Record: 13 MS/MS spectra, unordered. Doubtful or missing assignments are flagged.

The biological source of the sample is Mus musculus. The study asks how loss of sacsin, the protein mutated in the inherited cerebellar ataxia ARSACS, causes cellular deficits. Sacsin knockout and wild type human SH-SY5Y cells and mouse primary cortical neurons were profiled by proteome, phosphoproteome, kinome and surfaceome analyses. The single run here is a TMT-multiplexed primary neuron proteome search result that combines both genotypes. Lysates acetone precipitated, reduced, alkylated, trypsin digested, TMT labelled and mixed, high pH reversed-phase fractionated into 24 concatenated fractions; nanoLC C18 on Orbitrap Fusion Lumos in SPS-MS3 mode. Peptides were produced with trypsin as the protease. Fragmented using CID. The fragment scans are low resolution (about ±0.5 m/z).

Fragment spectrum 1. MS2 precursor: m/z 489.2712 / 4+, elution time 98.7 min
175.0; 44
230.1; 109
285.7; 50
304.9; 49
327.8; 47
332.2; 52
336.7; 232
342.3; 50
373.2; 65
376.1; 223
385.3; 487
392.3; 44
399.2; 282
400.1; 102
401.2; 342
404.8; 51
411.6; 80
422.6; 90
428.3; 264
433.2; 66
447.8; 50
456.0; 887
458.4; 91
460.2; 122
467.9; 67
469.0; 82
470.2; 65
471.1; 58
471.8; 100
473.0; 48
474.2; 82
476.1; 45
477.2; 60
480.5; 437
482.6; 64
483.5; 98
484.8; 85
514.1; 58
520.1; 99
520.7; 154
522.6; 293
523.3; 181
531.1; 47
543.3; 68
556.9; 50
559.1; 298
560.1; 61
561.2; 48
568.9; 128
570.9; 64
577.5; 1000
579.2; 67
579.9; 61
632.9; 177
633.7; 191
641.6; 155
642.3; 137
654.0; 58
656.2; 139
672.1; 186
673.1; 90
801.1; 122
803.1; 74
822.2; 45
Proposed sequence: [TMT6plex]-AEELENELNHLGK[TMT6plex] (confidence 0.99)
Marked peaks: 376.1: y1+, 433.2: y2+, 399.2: y5++, 456.0: y6++, 520.7: y7++, 577.5: y8++, 385.3: y8+++, 641.6: y9++, 428.3: y9+++, 559.1: b3+, 672.1: b4+, 801.1: b5+, 401.2: b5++, 458.4: b6++, 522.6: b7++, 579.2: b8++, 531.1: a3+, 484.8: precursor-H2O++++, 560.1: b3+ M+1, 673.1: b4+ M+1

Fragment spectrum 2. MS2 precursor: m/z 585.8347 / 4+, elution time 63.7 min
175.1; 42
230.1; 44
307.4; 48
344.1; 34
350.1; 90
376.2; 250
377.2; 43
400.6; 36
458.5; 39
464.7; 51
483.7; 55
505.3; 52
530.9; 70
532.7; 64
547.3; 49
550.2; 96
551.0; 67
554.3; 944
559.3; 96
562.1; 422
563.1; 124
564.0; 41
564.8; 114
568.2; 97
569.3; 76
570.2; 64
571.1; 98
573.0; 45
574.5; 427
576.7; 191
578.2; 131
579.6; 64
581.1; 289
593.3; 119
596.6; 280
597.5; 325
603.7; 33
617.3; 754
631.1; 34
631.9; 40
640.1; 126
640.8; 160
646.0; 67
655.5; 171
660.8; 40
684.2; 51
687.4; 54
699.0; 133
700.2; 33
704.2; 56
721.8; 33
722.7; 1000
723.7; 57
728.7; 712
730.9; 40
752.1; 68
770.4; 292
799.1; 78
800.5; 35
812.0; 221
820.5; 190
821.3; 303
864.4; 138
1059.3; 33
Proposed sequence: [TMT6plex]-NIRPAGPGDVGGLK[TMT6plex]PYDR (confidence 0.99)
Marked peaks: 175.1: y1+, 550.2: y4+, 568.2: y8++, 617.3: y9++, 752.1: y12++, 864.4: y15++, 576.7: y15+++, 344.1: b1+, 307.4: b3++, 554.3: b9++, 820.5: b6-H2O+

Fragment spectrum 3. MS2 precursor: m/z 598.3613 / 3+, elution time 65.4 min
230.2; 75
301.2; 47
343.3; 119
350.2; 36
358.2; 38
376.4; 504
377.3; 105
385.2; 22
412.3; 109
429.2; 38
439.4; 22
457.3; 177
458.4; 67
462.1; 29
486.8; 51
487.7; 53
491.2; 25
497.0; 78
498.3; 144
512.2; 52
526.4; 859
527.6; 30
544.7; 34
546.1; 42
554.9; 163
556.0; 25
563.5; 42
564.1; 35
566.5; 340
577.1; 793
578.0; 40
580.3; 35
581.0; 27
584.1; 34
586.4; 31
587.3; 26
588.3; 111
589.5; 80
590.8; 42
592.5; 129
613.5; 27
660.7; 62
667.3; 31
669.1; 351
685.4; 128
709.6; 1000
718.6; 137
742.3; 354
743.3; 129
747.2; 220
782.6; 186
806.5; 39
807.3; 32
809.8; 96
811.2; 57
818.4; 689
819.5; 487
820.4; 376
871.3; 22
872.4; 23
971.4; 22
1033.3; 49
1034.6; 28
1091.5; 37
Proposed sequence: [TMT6plex]-AGVPLRVEGPPDK[TMT6plex] (confidence 0.99)
Marked peaks: 376.4: y1+, 491.2: y2+, 588.3: y3+, 685.4: y4+, 343.3: y4++, 742.3: y5+, 669.1: y10++, 718.6: y11++, 747.2: y12++, 498.3: y12+++, 301.2: b1+, 457.3: b3+, 412.3: b6++, 526.4: b8++, 709.6: b12++, 554.9: b9++ or y8-H2O++, 592.5: precursor-H2O+++, 377.3: y1+ M+1, 458.4: b3+ M+1, 743.3: y5+ M+1

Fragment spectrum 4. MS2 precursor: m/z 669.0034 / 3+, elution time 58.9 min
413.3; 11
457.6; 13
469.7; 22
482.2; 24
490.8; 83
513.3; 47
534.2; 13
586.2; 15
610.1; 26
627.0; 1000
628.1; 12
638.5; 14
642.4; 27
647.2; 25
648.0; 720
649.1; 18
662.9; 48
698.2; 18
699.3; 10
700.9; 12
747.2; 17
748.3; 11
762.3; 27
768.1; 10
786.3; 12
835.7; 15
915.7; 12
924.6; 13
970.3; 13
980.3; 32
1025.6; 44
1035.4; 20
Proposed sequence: [TMT6plex]-ENLLSLAC[Carbamidomethyl]QHQFC[Carbamidomethyl]R (confidence 0.90)
Marked peaks: 482.2: y3+, 1035.4: y7+, 762.3: b11++, 662.9: precursor-H2O+++

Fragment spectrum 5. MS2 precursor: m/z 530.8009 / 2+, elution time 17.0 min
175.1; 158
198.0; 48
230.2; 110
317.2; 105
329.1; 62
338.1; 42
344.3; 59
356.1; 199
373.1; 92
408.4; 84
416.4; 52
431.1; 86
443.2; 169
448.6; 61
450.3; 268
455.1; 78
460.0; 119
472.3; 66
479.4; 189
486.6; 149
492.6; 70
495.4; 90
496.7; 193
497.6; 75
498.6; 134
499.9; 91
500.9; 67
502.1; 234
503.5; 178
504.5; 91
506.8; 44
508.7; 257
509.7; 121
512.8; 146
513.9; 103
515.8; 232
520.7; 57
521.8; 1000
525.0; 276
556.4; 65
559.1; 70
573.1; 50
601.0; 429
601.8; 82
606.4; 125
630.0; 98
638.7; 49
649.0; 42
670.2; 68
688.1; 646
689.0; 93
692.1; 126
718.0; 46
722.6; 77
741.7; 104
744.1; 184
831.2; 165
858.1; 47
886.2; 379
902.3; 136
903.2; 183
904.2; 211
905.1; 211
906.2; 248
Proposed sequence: [TMT6plex]-SNAVSPTR (confidence 0.99)
Marked peaks: 175.1: y1+, 373.1: y3+, 460.0: y4+, 559.1: y5+, 630.0: y6+, 744.1: y7+, 317.2: b1+, 431.1: b2+, 502.1: b3+, 601.0: b4+, 688.1: b5+, 886.2: b7+, 356.1: y3-NH3+, 670.2: b5-H2O+, 573.1: a4+, 521.8: precursor-H2O++, 689.0: b5+ M+1

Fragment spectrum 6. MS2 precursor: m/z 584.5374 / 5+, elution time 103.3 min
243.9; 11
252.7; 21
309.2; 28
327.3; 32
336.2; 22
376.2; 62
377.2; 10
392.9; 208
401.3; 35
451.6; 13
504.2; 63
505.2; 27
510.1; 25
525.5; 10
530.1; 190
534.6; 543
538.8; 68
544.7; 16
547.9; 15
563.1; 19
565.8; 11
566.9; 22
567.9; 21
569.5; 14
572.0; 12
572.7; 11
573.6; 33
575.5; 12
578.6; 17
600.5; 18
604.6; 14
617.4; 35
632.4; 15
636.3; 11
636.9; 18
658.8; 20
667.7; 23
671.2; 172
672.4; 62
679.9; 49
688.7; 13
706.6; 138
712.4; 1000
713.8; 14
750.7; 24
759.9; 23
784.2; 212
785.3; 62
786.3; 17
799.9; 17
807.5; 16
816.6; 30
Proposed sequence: [TMT6plex]-VITQIPGATS[Phospho]PGK[TMT6plex]VETPSLQK[TMT6plex] (confidence 0.70) / [TMT6plex]-VITQIPGATSPGK[TMT6plex]VET[Phospho]PSLQK[TMT6plex] (confidence 0.20) / [TMT6plex]-VITQIPGAT[Phospho]SPGK[TMT6plex]VETPSLQK[TMT6plex] (confidence 0.10)
Marked peaks (top candidate): 376.2: y1+, 504.2: y2+, 252.7: y2++, 617.4: y3+, 309.2: y3++, 401.3: y5++, 712.4: y16+++, 671.2: b4+, 392.9: b5++, 784.2: b5+ or y5-NH3+, 377.2: y1+ M+1, 505.2: y2+ M+1

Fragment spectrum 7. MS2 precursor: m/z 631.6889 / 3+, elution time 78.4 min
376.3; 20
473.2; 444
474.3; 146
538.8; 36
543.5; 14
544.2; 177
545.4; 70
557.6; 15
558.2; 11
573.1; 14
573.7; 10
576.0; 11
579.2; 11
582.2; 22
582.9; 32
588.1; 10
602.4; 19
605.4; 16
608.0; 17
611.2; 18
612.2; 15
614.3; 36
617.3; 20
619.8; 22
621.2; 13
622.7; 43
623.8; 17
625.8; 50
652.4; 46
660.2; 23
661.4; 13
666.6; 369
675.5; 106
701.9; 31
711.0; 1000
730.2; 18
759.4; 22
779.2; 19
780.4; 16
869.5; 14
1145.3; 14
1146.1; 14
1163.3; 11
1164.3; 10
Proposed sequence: [TMT6plex]-TFSLTPEASWAPK[TMT6plex] (confidence 0.99)
Marked peaks: 376.3: y1+, 473.2: y2+, 544.2: y3+, 538.8: b8++, 582.2: b9++, 675.5: b10++, 711.0: b11++, 759.4: b12++, 660.2: b4-H2O+, 666.6: b10-H2O++, 701.9: b11-H2O++, 625.8: precursor-H2O+++, 474.3: y2+ M+1, 545.4: y3+ M+1, 661.4: b4-H2O+ M+1

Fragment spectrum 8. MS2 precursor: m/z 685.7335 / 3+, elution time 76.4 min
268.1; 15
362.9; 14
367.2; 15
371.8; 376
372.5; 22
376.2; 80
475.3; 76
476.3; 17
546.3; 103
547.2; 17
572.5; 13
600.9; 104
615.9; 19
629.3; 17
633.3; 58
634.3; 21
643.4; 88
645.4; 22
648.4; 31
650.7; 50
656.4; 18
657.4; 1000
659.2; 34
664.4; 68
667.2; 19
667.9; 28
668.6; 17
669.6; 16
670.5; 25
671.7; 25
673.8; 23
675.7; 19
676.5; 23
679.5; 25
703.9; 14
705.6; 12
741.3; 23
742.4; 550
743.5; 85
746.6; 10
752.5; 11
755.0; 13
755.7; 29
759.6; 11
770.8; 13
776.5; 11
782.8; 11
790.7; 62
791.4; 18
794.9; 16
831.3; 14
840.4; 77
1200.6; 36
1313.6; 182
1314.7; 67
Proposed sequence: [TMT6plex]-QGQSLGDLDGIPVAVK[TMT6plex] (confidence 0.90)
Marked peaks: 376.2: y1+, 475.3: y2+, 546.3: y3+, 645.4: y4+, 742.4: y5+, 371.8: y5++, 1200.6: b10+, 600.9: b10++, 1313.6: b11+, 790.7: b14++, 657.4: b11++ or y11++, 476.3: y2+ M+1, 547.2: y3+ M+1, 743.5: y5+ M+1, 1314.7: b11+ M+1

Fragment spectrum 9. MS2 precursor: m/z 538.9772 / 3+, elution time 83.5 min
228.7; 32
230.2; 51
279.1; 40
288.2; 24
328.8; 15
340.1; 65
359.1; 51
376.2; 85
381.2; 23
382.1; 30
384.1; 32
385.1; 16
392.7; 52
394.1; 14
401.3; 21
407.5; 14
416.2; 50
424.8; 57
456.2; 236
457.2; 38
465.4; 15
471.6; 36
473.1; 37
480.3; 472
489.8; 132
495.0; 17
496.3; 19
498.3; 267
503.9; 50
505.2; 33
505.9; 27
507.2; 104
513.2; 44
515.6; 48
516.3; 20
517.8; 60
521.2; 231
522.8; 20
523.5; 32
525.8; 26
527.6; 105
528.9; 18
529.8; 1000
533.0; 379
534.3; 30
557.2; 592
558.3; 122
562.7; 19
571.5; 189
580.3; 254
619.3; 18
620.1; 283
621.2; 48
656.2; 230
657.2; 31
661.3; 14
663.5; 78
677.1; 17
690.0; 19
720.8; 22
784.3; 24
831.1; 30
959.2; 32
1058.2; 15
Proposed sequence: [TMT6plex]-YNLPNQVTPLAR (confidence 0.99)
Marked peaks: 359.1: y3+, 456.2: y4+, 557.2: y5+, 279.1: y5++, 656.2: y6+, 784.3: y7+, 392.7: y7++, 498.3: y9++, 507.2: b2+, 959.2: b6+, 480.3: b6++, 529.8: b7++, 580.3: b8++, 720.8: b11++, 521.2: b7-H2O++ or b7-NH3++, 620.1: b3+ or b9-H2O++, 533.0: precursor-H2O+++, 457.2: y4+ M+1, 558.3: y5+ M+1, 657.2: y6+ M+1

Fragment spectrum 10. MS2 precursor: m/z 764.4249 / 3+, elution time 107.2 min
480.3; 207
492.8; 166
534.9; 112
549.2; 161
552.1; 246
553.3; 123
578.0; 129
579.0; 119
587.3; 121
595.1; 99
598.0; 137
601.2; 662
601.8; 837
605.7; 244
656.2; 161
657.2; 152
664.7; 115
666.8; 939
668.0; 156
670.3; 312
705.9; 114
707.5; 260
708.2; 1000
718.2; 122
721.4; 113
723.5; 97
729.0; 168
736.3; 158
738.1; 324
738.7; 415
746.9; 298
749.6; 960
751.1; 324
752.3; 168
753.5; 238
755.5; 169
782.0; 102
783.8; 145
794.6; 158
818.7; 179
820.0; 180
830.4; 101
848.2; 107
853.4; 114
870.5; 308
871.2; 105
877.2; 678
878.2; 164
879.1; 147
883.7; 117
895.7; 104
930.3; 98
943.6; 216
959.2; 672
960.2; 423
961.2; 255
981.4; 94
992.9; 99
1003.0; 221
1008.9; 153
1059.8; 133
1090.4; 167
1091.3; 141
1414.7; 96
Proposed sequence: [TMT6plex]-C[Carbamidomethyl]VQFLPQVMPTFLNVIR (confidence 0.90)
Marked peaks: 480.3: y8++, 1090.4: y9+, 1414.7: y12+, 708.2: y12++, 877.2: b5+, 601.8: b8++, 666.8: b9++, 878.2: b5+ M+1, 1091.3: y9+ M+1

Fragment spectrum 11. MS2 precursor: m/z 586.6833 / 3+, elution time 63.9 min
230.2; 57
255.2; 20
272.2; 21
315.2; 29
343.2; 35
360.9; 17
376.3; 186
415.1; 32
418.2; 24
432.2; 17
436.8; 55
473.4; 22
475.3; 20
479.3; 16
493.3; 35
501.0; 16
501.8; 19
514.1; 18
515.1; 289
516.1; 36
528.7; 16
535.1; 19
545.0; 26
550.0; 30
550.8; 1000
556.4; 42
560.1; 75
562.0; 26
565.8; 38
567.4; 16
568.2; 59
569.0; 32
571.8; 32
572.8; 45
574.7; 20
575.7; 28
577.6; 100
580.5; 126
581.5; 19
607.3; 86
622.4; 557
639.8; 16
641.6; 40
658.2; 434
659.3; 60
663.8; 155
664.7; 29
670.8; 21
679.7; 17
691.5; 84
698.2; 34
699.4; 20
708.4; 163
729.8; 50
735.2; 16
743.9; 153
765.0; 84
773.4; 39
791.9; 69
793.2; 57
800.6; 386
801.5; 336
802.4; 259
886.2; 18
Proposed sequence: [TMT6plex]-IGDK[TMT6plex]LDIIC[Carbamidomethyl]PR (confidence 0.99)
Marked peaks: 272.2: y2+, 658.2: y5+, 773.4: y6+, 622.4: y8++, 708.4: y10++, 343.2: b1+, 515.1: b3+, 550.8: b6++, 607.3: b7++, 663.8: b8++, 743.9: b9++, 315.2: a1+, 516.1: b3+ M+1, 659.3: y5+ M+1

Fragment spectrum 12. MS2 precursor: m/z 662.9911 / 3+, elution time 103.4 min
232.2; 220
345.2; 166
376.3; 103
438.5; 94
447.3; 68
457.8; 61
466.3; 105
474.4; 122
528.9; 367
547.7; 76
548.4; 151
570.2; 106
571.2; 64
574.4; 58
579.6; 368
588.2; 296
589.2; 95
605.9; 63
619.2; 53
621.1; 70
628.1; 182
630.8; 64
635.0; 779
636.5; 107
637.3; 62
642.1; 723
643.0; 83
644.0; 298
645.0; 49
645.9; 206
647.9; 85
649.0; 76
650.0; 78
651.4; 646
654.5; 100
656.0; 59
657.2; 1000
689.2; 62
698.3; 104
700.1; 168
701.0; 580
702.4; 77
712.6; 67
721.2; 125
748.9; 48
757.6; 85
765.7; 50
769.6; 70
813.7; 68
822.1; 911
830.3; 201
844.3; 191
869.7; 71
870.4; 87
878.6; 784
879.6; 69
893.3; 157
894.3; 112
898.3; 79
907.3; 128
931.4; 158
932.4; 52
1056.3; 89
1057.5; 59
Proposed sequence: [TMT6plex]-ENFDSAYTELNEIGR (confidence 0.99)
Marked peaks: 232.2: y2+, 345.2: y3+, 588.2: y5+, 830.3: y7+, 931.4: y8+, 466.3: y8++, 547.7: y9++, 893.3: b6+, 1056.3: b7+, 528.9: b7++, 579.6: b8++, 644.0: b9++, 700.1: b10++, 878.6: b13++, 907.3: b14++, 635.0: b9-H2O++, 570.2: y5-H2O+ or b8-H2O++, 757.6: y13++ or b11++, 822.1: b5+ or b12++, 657.2: precursor-H2O+++, 589.2: y5+ M+1, 894.3: b6+ M+1, 932.4: y8+ M+1, 1057.5: b7+ M+1

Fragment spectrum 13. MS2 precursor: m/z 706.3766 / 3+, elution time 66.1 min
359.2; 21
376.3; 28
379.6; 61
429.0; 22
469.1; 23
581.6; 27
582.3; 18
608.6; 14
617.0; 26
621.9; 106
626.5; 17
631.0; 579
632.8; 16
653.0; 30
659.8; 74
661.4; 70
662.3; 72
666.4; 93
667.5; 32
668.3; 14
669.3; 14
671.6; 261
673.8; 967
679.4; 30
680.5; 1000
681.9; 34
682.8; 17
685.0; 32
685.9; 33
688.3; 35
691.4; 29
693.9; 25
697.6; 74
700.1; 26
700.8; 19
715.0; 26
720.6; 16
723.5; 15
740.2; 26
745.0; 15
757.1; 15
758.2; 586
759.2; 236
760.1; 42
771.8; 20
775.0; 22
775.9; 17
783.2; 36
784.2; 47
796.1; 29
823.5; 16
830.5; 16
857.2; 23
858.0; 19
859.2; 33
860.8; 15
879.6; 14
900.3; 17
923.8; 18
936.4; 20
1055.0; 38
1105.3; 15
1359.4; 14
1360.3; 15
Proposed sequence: [TMT6plex]-IGSLDNIT[Phospho]HVPGGGNK[TMT6plex] (confidence 0.60) / [TMT6plex]-IGS[Phospho]LDNITHVPGGGNK[TMT6plex] (confidence 0.40)
Marked peaks (top candidate): 376.3: y1+, 661.4: y5+, 758.2: y6+, 631.0: b9++, 680.5: b10++, 359.2: y1-NH3+, 653.0: y11-H3PO4++, 621.9: b9-H2O++, 671.6: b10-H2O++, 673.8: precursor-H3PO4+++, 759.2: y6+ M+1